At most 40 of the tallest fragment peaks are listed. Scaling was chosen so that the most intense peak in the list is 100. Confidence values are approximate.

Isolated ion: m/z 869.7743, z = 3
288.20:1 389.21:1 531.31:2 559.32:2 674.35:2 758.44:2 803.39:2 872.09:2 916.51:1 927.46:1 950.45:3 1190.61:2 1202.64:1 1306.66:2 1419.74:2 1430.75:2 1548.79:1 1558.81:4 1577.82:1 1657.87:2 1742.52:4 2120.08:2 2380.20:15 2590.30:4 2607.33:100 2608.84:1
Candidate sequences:
- NLPYKVTQDELKEVFEDAAEIR, probability 0.99
Modifications: none | Formula: C116H183N29O39 | Error: -8.3 ppm | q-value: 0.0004 | From protein: Nucleolin (NCL, P19338) | Location: 399-420
Fragment matches:
* 2607.33 = p
* 2380.20 = y20
* 1558.81 = b13
* 950.45 = y8
* 674.35 = y6
* 1306.66 = y11
* 559.32 = y5
* 1190.61 = y20^2
* 803.39 = y7
* 1657.87 = b14
* 1419.74 = y12
* 288.20 = y2
* 1548.79 = y13

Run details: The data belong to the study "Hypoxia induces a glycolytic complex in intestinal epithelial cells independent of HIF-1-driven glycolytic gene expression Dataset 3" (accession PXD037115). The biological material was derived from Homo sapiens. Recorded for this sample: strain: Caco-2; material: cells. The proteins were cleaved with trypsin. These spectra were measured on Q Exactive. Processing: isotope clusters collapsed and converted to charge 1; other peaks left as measured.